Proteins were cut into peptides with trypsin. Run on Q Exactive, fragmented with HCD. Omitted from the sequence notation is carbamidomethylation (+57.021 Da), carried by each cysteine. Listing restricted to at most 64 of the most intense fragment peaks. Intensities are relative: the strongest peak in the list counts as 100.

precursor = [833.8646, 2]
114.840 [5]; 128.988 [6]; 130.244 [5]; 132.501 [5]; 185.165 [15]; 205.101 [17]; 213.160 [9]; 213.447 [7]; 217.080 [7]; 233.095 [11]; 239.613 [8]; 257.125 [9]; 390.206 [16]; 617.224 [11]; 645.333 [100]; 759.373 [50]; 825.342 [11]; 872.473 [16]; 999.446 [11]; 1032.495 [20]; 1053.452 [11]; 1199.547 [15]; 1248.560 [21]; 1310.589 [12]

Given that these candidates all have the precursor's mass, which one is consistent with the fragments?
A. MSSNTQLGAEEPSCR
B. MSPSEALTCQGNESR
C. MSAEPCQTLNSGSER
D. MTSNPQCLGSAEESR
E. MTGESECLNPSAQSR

E (MTGESECLNPSAQSR). Tally of matched b and y ions: 0 for A, 0 for B, 1 for C, 1 for D and 7 for E.

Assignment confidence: very strong
Peak annotations: 205.101 (a2), 217.080 (internal ES), 233.095 (b2), 390.206 (y3), 617.224 (b6-H2O), 645.333 (y6), 759.373 (y7), 825.342 (precursor-NH3 2+), 872.473 (y8), 1032.495 (y9), 1248.560 (y11)